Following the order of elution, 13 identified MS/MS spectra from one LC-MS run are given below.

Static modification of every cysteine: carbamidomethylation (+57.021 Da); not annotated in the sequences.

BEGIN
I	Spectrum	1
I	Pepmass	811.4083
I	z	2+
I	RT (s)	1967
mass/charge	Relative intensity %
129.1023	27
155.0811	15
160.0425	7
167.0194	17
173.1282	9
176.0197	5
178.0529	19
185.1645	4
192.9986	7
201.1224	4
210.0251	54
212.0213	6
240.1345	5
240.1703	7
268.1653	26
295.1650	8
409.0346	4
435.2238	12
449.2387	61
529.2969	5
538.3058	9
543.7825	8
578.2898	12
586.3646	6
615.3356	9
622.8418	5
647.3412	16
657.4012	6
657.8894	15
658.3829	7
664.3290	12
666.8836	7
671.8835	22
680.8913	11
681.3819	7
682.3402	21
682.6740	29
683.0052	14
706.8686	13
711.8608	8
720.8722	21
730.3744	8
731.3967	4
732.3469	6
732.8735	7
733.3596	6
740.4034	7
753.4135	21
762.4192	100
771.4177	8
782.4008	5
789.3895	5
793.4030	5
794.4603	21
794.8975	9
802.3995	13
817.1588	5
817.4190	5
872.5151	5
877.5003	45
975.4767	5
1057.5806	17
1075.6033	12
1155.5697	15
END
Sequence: SITKRAHT[+79.9663]PTPGIY
Confidence: firm
Competing matches: none
Calculated mass: 1620.8025 Da
What each peak is:
295.1650 → y2
449.2387 → y4
647.3412 → y6
201.1224 → b2
586.3646 → b5
657.4012 → b6
794.4603 → b7
975.4767 → b8
664.3290 → b12++
720.8722 → b13++
730.3744 → y7-H3PO4
877.5003 → b8-H3PO4
1075.6033 → b10-H3PO4
1155.5697 → b10-H2O
538.3058 → b10-H3PO4++
578.2898 → b10-H2O++
615.3356 → b12-H3PO4++
671.8835 → b13-H3PO4++
711.8608 → b13-H2O++
173.1282 → a2
762.4192 → parent-H3PO4++
802.3995 → parent-H2O++
155.0811 → int. PG
268.1653 → int. PGI

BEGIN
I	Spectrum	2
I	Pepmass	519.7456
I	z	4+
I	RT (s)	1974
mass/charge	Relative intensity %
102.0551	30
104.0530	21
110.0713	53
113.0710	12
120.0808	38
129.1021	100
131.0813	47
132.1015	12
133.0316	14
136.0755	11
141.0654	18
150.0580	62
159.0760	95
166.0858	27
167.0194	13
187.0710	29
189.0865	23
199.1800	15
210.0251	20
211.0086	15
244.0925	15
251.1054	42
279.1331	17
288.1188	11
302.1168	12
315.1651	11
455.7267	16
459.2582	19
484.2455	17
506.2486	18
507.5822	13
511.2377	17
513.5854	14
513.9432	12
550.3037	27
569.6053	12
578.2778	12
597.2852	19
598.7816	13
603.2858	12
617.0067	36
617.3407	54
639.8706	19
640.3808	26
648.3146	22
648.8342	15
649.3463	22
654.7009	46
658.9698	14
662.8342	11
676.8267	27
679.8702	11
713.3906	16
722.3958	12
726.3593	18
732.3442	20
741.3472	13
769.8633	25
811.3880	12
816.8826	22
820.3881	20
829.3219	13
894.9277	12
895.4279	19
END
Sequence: TGEGVNDVRKGACASHVSTM
Confidence: good
Competing matches: none
Calculated mass: 2074.9524 Da; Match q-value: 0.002
What each peak is:
150.0580 → y1
251.1054 → y2
816.8826 → y15++
894.9277 → y17++
658.9698 → y19+++
159.0760 → b2
288.1188 → b3
820.3881 → b16++
141.0654 → b2-H2O
455.7267 → b9-H2O++
131.0813 → a2
244.0925 → int. GEG
102.0551 → imm(E)
104.0530 → imm(M)
110.0713 → imm(H)
895.4279 → y17++ iso1

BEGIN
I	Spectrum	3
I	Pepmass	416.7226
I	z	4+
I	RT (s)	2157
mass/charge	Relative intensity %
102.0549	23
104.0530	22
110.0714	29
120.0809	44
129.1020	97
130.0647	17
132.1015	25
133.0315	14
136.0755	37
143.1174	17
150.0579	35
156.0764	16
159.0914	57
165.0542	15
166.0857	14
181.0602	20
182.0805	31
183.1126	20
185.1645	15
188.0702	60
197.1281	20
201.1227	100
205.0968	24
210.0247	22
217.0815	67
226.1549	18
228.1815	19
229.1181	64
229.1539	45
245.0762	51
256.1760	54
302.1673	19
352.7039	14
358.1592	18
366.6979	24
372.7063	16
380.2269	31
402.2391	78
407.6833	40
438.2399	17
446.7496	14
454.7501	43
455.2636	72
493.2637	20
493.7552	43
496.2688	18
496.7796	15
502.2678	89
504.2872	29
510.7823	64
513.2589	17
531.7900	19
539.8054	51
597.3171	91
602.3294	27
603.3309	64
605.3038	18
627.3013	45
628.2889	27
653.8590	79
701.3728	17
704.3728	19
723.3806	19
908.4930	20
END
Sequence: IDEIDAVGKKRSTTM
Confidence: firm
Competing matches: none
Calculated mass: 1662.8611 Da; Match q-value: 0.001
What each peak is:
150.0579 → y1
723.3806 → y6
908.4930 → y8
454.7501 → y8++
504.2872 → y9++
539.8054 → y10++
597.3171 → y11++
653.8590 → y12++
229.1181 → b2
358.1592 → b3
438.2399 → b12+++
201.1227 → a2
102.0549 → imm(E)
104.0530 → imm(M)

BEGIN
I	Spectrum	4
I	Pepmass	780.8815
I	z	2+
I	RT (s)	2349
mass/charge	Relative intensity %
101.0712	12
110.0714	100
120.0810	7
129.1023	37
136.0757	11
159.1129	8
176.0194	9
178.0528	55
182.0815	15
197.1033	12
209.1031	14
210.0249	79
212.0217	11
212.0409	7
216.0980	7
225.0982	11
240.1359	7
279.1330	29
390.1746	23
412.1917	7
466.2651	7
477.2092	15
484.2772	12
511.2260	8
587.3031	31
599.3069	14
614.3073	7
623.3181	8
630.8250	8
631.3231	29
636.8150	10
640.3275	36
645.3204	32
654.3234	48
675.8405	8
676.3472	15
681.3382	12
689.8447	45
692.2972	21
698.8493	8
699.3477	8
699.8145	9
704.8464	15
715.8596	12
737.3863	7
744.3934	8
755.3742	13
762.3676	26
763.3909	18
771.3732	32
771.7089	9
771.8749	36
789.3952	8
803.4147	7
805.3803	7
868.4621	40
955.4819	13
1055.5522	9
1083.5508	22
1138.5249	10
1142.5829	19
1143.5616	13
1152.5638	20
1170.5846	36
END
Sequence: ENRQNLLSQSHAY picked at isotope +1
Confidence: firm
Competing matches: none
Calculated mass: 1558.7488 Da; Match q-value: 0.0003
What each peak is:
182.0815 → y1
390.1746 → y3
477.2092 → y4
692.2972 → y6
805.3803 → y7
715.8596 → y12++
755.3742 → b6
868.4621 → b7
955.4819 → b8
1083.5508 → b9
1170.5846 → b10
654.3234 → b11++
689.8447 → b12++
511.2260 → b4-NH3
1152.5638 → b10-H2O
645.3204 → b11-H2O++
681.3382 → b12-NH3++
216.0980 → a2
1055.5522 → a9
1142.5829 → a10
771.3732 → parent-H2O++
771.8749 → parent-NH3++
197.1033 → int. SH-CO
209.1031 → int. HA
225.0982 → int. SH
101.0712 → imm(Q)
110.0714 → imm(H)
136.0757 → imm(Y)

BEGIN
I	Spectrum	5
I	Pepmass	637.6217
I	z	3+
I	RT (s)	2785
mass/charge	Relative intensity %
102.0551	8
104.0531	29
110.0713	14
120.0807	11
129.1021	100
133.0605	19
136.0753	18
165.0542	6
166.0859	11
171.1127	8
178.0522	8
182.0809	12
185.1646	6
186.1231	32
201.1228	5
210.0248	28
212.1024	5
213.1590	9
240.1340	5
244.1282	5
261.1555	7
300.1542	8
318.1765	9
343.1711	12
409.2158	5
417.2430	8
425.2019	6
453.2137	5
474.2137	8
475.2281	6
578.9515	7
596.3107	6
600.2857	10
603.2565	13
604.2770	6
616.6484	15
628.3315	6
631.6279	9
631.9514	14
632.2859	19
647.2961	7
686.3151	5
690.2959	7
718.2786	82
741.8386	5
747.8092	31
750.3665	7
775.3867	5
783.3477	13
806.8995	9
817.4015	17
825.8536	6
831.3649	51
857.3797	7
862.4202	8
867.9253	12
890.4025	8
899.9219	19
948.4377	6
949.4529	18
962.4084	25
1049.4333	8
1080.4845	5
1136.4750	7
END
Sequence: RADMEDLMSSKDDVGKN
Confidence: firm
Competing matches: none
Calculated mass: 1909.8510 Da; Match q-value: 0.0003
What each peak is:
133.0605 → y1
261.1555 → y2
318.1765 → y3
417.2430 → y4
647.2961 → y6
775.3867 → y7
862.4202 → y8
949.4529 → y9
475.2281 → y9++
1080.4845 → y10
343.1711 → b3
474.2137 → b4
603.2565 → b5
718.2786 → b6
831.3649 → b7
962.4084 → b8
1049.4333 → b9
1136.4750 → b10
690.2959 → b12++
747.8092 → b13++
825.8536 → b15++
244.1282 → y2-NH3
631.6279 → parent-H2O+++
631.9514 → parent-NH3+++
186.1231 → int. GK
102.0551 → imm(E)
104.0531 → imm(M)
632.2859 → parent-NH3+++ iso1

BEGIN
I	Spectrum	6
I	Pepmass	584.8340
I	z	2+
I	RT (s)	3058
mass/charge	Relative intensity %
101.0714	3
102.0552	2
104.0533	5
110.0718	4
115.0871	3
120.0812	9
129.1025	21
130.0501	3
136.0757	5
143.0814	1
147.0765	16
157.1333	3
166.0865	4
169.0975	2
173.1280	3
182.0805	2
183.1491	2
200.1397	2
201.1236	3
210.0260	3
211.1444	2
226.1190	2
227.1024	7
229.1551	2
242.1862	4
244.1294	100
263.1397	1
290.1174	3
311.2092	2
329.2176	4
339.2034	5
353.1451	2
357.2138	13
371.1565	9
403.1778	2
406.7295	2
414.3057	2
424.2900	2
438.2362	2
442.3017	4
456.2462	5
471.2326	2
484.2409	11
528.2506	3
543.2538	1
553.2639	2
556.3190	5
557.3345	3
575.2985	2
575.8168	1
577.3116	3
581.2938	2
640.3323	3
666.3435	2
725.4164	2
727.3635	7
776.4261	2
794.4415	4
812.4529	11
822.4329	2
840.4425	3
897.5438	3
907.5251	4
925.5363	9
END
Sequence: IKSIPASDLPQ
Confidence: firm
Competing matches: none
Calculated mass: 1167.6499 Da; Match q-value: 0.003
What each peak is:
147.0765 → y1
244.1294 → y2
357.2138 → y3
727.3635 → y7
840.4425 → y8
242.1862 → b2
329.2176 → b3
442.3017 → b4
812.4529 → b8
406.7295 → b8++
925.5363 → b9
130.0501 → y1-NH3
226.1190 → y2-H2O
227.1024 → y2-NH3
339.2034 → y3-H2O
822.4329 → y8-H2O
311.2092 → b3-H2O
424.2900 → b4-H2O
794.4415 → b8-H2O
907.5251 → b9-H2O
414.3057 → a4
897.5438 → a9
169.0975 → int. PA
173.1280 → int. SI-CO
183.1491 → int. IP-CO
201.1236 → int. SI
211.1444 → int. IP
371.1565 → int. PASD
484.2409 → int. PASDL
581.2938 → int. PASDLP
101.0714 → imm(Q)

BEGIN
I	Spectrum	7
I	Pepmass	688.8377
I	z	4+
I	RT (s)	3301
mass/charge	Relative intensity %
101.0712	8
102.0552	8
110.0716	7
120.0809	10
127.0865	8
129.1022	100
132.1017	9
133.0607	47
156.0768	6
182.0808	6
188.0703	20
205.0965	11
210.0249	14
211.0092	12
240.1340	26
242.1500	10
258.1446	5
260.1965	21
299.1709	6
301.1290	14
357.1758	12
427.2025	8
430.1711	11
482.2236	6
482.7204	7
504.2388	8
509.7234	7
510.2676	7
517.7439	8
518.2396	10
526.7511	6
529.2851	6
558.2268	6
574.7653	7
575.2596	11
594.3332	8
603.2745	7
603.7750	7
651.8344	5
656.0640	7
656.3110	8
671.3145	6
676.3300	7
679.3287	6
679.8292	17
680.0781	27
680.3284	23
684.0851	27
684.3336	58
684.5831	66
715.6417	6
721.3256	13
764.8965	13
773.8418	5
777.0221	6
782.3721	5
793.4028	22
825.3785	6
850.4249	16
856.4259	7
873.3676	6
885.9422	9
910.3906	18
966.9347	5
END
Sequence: QGIKHECQANGPEDLNRACIAEKL picked at isotope +1
Confidence: good
Competing matches: none
Calculated mass: 2750.3228 Da; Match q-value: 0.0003
What each peak is:
132.1017 → y1
260.1965 → y2
594.3332 → y10++
764.8965 → y13++
510.2676 → y13+++
793.4028 → y14++
850.4249 → y15++
885.9422 → y16++
299.1709 → b3
427.2025 → b7++
526.7511 → b9++
482.2236 → b8-H2O++
482.7204 → b8-NH3++
517.7439 → b9-H2O++
518.2396 → b9-NH3++
574.7653 → b10-H2O++
575.2596 → b10-NH3++
603.2745 → b11-H2O++
603.7750 → b11-NH3++
773.8418 → b14-H2O++
101.0712 → a1
684.0851 → parent-H2O++++
684.3336 → parent-NH3++++
102.0552 → imm(E)
110.0716 → imm(H)
684.5831 → parent-NH3++++ iso1

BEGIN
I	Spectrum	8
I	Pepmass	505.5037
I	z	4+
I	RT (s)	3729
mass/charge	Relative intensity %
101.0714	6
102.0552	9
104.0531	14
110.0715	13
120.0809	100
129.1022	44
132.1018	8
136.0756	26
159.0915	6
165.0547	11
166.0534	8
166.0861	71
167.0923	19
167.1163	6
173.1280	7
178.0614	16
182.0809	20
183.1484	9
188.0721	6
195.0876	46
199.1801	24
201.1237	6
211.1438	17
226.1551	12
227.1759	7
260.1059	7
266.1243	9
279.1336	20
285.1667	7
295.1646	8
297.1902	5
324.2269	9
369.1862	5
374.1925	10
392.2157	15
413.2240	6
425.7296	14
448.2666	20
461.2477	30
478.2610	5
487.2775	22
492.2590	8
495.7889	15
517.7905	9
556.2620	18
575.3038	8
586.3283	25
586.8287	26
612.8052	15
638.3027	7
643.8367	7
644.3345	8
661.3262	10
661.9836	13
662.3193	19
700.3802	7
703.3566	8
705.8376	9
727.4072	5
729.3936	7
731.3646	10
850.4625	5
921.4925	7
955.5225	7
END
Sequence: GHASDRIIALDGDTKNSTF picked at isotope +1
Confidence: firm
Competing matches: none
Calculated mass: 2016.9865 Da; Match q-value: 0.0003
What each peak is:
166.0861 → y1
195.0876 → b2
266.1243 → b3
369.1862 → b7++
425.7296 → b8++
921.4925 → b9
461.2477 → b9++
517.7905 → b10++
575.3038 → b11++
661.3262 → b13++
167.0923 → a2
110.0715 → imm(H)
120.0809 → imm(F)

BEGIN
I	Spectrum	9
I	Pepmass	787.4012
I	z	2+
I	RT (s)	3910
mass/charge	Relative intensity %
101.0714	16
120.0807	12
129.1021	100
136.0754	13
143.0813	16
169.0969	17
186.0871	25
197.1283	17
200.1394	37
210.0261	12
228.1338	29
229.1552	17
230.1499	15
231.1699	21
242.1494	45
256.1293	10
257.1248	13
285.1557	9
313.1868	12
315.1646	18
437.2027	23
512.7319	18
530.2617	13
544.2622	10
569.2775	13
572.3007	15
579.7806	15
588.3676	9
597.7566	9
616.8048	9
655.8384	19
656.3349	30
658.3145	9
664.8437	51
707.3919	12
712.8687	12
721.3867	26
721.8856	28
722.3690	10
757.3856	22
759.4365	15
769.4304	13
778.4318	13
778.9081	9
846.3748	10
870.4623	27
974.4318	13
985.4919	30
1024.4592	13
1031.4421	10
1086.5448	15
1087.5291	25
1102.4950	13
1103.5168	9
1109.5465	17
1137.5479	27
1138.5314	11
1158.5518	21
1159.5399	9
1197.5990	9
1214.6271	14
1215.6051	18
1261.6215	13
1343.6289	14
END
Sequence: AAVAGEDGRM[+15.9949]IAGQVL
Confidence: good
Competing matches: none
Calculated mass: 1572.7930 Da; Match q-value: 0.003
What each peak is:
231.1699 → y2
1261.6215 → y12
143.0813 → b2
242.1494 → b3
313.1868 → b4
974.4318 → b10
544.2622 → b11++
1158.5518 → b12
579.7806 → b12++
1343.6289 → b14
658.3145 → y13-NH3++
101.0714 → imm(Q)

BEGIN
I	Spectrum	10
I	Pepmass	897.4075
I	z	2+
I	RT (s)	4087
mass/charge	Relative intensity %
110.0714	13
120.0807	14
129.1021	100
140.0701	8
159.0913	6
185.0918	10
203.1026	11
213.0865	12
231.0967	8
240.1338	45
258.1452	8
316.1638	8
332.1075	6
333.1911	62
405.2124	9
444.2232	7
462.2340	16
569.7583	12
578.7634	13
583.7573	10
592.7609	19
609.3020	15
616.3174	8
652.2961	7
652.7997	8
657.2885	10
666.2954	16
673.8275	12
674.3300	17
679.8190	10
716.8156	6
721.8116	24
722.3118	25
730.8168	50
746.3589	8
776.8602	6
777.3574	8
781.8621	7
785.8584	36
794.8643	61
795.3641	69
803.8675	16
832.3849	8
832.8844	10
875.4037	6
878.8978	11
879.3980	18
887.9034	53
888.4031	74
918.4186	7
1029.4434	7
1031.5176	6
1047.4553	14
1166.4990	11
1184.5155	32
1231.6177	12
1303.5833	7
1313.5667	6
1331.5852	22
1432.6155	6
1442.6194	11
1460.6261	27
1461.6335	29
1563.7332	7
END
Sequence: ETTDDSLREHFEKW picked at isotope +1
Confidence: firm
Competing matches: none
Calculated mass: 1791.8064 Da; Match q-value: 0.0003
What each peak is:
333.1911 → y2
462.2340 → y3
609.3020 → y4
746.3589 → y5
875.4037 → y6
1231.6177 → y9
616.3174 → y9++
673.8275 → y10++
781.8621 → y12++
832.3849 → y13++
231.0967 → b2
918.4186 → b8
1047.4553 → b9
1184.5155 → b10
592.7609 → b10++
1331.5852 → b11
666.2954 → b11++
1460.6261 → b12
730.8168 → b12++
794.8643 → b13++
316.1638 → y2-NH3
444.2232 → y3-H2O
213.0865 → b2-H2O
1029.4434 → b9-H2O
1166.4990 → b10-H2O
583.7573 → b10-H2O++
1313.5667 → b11-H2O
657.2885 → b11-H2O++
1442.6194 → b12-H2O
721.8116 → b12-H2O++
785.8584 → b13-H2O++
203.1026 → a2
1303.5833 → a11
887.9034 → parent-H2O++
888.4031 → parent-NH3++
240.1338 → int. EK-H2O
258.1452 → int. EK
332.1075 → int. TDD
405.2124 → int. FEK
110.0714 → imm(H)
120.0807 → imm(F)
159.0913 → imm(W)
674.3300 → y10++ iso1
722.3118 → b12-H2O++ iso1
795.3641 → b13++ iso1
832.8844 → y13++ iso1
1461.6335 → b12 iso1

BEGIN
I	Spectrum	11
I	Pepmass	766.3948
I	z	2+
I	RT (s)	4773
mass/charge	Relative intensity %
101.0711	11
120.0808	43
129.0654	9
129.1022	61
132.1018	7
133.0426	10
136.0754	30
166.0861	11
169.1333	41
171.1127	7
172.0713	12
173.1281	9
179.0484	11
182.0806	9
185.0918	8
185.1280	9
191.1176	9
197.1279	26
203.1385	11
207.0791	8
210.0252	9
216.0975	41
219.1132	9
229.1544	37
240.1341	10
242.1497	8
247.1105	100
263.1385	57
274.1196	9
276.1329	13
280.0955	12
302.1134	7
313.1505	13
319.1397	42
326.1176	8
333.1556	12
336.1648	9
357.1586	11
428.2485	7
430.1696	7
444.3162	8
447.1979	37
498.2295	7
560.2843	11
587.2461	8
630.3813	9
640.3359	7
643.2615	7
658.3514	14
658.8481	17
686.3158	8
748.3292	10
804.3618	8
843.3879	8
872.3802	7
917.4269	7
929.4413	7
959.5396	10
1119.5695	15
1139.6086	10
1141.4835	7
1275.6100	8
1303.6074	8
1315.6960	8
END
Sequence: TNPVCTEVGEKIAL picked at isotope +1
Confidence: good
Competing matches: none
Calculated mass: 1529.7759 Da; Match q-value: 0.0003
What each peak is:
132.1018 → y1
203.1385 → y2
444.3162 → y4
630.3813 → y6
959.5396 → y9
1119.5695 → y10
560.2843 → y10++
1315.6960 → y12
658.3514 → y12++
216.0975 → b2
313.1505 → b3
185.1280 → y2-H2O
133.0426 → imm(C(cam))
658.8481 → y12++ iso1

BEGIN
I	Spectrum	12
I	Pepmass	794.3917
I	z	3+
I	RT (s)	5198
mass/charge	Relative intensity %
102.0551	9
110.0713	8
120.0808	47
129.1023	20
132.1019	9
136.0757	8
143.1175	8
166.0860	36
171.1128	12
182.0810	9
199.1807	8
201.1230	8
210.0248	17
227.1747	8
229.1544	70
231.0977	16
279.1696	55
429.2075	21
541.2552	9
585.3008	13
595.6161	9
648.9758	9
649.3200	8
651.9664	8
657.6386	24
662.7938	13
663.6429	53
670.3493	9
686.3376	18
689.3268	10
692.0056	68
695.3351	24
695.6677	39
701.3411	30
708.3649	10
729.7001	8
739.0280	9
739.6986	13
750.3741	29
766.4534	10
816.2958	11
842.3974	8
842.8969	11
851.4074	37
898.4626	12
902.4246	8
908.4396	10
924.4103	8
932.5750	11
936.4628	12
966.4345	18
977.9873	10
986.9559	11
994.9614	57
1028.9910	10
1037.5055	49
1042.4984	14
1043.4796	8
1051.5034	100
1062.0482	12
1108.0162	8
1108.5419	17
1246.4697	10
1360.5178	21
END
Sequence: SRSLPELDRDKSDSDTEGLLF picked at isotope +1
Confidence: good
Competing matches: none
Calculated mass: 2379.1554 Da; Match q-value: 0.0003
What each peak is:
166.0860 → y1
279.1696 → y2
670.3493 → b6
898.4626 → b8
585.3008 → b10++
750.3741 → b13++
851.4074 → b15++
994.9614 → b18++
1051.5034 → b19++
842.3974 → b15-H2O++
842.8969 → b15-NH3++
1042.4984 → b19-H2O++
102.0551 → imm(E)
120.0808 → imm(F)

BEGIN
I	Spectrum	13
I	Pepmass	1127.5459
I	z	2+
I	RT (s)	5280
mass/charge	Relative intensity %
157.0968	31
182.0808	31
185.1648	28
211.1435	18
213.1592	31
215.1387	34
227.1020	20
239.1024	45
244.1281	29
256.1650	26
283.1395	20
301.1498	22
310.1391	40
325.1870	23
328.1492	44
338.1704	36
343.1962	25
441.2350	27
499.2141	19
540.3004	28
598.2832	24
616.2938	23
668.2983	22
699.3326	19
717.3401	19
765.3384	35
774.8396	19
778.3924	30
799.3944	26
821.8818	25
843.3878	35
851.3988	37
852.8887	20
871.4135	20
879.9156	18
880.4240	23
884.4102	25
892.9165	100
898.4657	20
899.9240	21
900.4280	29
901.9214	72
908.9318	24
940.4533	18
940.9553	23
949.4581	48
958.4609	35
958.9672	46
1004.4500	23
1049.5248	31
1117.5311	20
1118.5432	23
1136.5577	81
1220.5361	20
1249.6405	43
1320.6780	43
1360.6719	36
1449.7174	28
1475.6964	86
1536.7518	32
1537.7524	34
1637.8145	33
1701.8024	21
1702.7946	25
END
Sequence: VGVSGSETSEALSRDPETLVGY picked at isotope +1
Confidence: firm
Competing matches: none
Calculated mass: 2252.0808 Da; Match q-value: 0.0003
What each peak is:
182.0808 → y1
239.1024 → y2
338.1704 → y3
778.3924 → y7
1049.5248 → y9
1136.5577 → y10
1249.6405 → y11
1320.6780 → y12
1449.7174 → y13
1536.7518 → y14
157.0968 → b2
256.1650 → b3
343.1962 → b4
616.2938 → b7
717.3401 → b8
1004.4500 → b11
1117.5311 → b12
1360.6719 → b14
1475.6964 → b15
1701.8024 → b17
851.3988 → b17++
901.9214 → b18++
958.4609 → b19++
325.1870 → b4-H2O
598.2832 → b7-H2O
699.3326 → b8-H2O
892.9165 → b18-H2O++
949.4581 → b19-H2O++
185.1648 → int. LV-CO
213.1592 → int. LV
215.1387 → int. TL
227.1020 → int. PE
244.1281 → int. GVS
301.1498 → int. GVSG
310.1391 → int. PET-H2O
328.1492 → int. PET
441.2350 → int. PETL
540.3004 → int. PETLV
958.9672 → b19++ iso1
1118.5432 → b12 iso1
1537.7524 → y14 iso1
1702.7946 → b17 iso1

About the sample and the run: The specimen is from Homo sapiens. Sarkosyl-insoluble filaments, HFIP disassembly, urea, reduction/alkylation, chymotrypsin digestion, STAGE-tip fractionation (5-60% MeCN), nanoLC C18, Q Exactive Plus, DDA top15. Digestion: chymotrypsin. Instrument used: Q Exactive Plus. Fragmentation used: HCD.